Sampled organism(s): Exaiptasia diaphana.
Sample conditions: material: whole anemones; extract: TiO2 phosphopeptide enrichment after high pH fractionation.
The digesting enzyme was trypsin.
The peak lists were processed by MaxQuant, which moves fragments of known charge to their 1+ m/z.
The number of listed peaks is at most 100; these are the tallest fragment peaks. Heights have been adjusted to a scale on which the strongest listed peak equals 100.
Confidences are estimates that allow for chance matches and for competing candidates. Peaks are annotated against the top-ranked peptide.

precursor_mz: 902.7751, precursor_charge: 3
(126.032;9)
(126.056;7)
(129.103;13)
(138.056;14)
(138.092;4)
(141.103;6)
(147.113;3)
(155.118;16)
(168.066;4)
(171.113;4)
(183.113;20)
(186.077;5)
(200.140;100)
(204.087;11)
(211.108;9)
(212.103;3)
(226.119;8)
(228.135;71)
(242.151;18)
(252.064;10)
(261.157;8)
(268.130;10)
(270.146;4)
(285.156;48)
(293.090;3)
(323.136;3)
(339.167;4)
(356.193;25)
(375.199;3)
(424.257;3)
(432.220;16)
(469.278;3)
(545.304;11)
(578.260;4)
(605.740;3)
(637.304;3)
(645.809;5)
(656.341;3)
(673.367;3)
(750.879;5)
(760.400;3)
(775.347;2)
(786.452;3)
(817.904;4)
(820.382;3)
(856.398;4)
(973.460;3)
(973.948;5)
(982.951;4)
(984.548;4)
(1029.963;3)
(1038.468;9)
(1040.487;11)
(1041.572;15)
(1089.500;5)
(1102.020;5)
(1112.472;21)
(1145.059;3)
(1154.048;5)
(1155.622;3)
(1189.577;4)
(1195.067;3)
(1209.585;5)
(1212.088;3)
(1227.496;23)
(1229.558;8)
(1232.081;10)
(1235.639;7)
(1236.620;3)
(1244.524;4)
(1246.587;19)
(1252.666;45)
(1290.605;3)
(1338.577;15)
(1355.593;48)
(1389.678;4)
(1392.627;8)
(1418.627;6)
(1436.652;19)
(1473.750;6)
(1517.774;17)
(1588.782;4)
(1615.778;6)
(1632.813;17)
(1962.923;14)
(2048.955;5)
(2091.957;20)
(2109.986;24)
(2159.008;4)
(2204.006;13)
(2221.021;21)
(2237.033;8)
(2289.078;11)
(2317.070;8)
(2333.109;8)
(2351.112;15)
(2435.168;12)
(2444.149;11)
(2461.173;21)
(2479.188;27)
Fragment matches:
147.113: y1 +K
261.157: y2 +N
375.199: y3 +N
432.220: y4 +G
545.304: y5 +I
673.367: y6 +Q
786.452: y7 +L
984.548: y9 +PT
1041.572: y10 +G
1155.622: y11 +N
1252.666: y12 +P
1632.813: y15 +D[Cation:Ca]KV
1962.923: y18 +TND
2109.986: y19 +F
2479.188: y23
228.135: b2 +NL
285.156: b3 +G
356.193: b4 +A
469.278: b5 +L
1227.496: b11
1355.593: b12 +K
129.103: y1-H2O
656.341: y6-NH3
1235.639: y12-NH3
1615.778: y15-NH3
973.460: y18-NH3++
2221.021: y20-NH3
2333.109: y21-H2O
2461.173: y23-H2O
211.108: b2-NH3
268.130: b3-NH3
339.167: b4-NH3
1338.577: b12-NH3
1436.652: b13-H2O
200.140: a2
171.113: internal LG
212.103: internal PN
242.151: internal LQ
Best match: NLGALQFTNDDKVPNGPTLQIGNNK + a calcium ion in place of two protons (+37.947 Da) (site open) (confidence 0.90)
Neutral mass: 2705.303 Da